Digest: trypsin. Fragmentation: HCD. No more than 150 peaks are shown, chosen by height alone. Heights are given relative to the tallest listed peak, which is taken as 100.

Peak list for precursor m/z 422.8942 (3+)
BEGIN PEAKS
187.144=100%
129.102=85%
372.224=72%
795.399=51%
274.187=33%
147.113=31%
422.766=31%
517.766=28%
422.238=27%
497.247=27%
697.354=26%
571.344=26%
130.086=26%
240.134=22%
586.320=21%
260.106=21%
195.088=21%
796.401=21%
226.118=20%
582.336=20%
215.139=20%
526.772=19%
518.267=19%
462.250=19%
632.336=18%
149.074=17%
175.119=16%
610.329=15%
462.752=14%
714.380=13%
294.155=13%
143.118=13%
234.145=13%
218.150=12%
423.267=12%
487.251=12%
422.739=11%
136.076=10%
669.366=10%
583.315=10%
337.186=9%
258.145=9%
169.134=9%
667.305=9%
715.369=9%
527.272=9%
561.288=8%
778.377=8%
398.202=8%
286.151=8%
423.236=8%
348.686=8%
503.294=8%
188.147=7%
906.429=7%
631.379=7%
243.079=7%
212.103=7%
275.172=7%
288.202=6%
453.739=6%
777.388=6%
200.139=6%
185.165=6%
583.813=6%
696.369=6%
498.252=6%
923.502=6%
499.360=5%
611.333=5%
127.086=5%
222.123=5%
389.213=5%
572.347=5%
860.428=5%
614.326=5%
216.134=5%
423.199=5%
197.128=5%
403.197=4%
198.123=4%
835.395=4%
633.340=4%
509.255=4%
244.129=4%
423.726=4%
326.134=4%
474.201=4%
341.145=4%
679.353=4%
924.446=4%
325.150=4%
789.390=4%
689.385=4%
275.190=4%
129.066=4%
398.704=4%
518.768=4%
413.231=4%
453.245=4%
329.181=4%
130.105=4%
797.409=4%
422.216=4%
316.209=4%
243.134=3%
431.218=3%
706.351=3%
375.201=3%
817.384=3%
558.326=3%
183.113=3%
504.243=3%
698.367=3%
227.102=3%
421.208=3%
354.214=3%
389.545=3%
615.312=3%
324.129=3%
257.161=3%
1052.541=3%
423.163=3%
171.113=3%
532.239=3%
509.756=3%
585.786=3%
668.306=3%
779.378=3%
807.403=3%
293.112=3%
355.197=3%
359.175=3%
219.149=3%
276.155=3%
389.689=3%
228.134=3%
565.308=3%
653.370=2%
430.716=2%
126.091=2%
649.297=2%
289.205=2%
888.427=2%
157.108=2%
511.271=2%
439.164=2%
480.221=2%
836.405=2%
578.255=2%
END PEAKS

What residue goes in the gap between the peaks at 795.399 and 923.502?
With a residue mass of 128.095, lysine (K) matches the gap of 128.103.

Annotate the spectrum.
y1-H2O 129.102, y1-NH3 130.086, y1-H2O 13C 130.105, imm(Y) 136.076, y1 147.113, a2 187.144, a2 13C 188.147, b2-H2O 197.128, y2-H2O 200.139, b2 215.139, y2 218.150, y3-H2O 329.181, y9^3+ 389.213, y9^3+ 13C 389.545, y6-NH3^2+ 389.689, y6^2+ 398.202, y6^2+ 13C 398.704, int. EKY-H2O 403.197, int. EKY 421.208, y7-H2O^2+ 453.245, y7-NH3^2+ 453.739, y7^2+ 462.250, y7^2+ 13C 462.752, y4 503.294, y8-H2O^2+ 517.766, y8-H2O^2+ 13C 518.267, y8-H2O^2+ 13C2 518.768, y8^2+ 526.772, y8^2+ 13C 527.272, int. YERE 578.255, y9^2+ 583.315, y9^2+ 13C 583.813, y5-H2O 614.326, y5-NH3 615.312, y5 632.336, y5 13C 633.340, y6-H2O 777.388, y6-NH3 778.377, y6-NH3 13C 779.378, y6 795.399, y6 13C 796.401, y6 13C2 797.409, y7 923.502, y8 1052.541

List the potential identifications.
TLEKYEREAK [0.99]